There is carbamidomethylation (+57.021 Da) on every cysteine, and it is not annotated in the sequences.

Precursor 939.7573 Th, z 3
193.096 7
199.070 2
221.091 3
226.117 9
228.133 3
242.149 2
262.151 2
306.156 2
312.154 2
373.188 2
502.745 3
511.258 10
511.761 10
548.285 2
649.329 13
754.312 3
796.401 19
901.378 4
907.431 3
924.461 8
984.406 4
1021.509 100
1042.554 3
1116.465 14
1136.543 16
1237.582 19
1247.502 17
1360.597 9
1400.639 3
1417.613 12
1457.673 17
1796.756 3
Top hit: LDWSHN(deam)FTNMLGYTDPQFTELMR
Reliability: very likely
Chemical formula: C126H181N31O39S2
Calculated mass: 2816.2574 Da
Precursor error: -2.6 ppm
Bond coverage: 14 of 22
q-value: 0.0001
Peak identities:
193.096 7 int(GY-CO)
199.070 2 ?
221.091 3 int(GY)
226.117 9 int(PQ)
228.133 3 ?
242.149 2 ?
262.151 2 ?
306.156 2 y2
312.154 2 ?
373.188 2 int(PQF)
502.745 3 y8-NH3 2+
511.258 10 y8 2+
511.761 10 y8 2+ iso1
548.285 2 y4
649.329 13 y5
754.312 3 b6
796.401 19 y6
901.378 4 b7
907.431 3 y7-NH3
924.461 8 y7
984.406 4 b8-H2O
1021.509 100 y8
1042.554 3 ?
1116.465 14 b9
1136.543 16 y9
1237.582 19 y10
1247.502 17 b10
1360.597 9 b11
1400.639 3 y11
1417.613 12 b12
1457.673 17 y12
1796.756 3 b15

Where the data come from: Sample from Mus musculus. Digestion was done with trypsin. Run on Q Exactive, fragmented with HCD.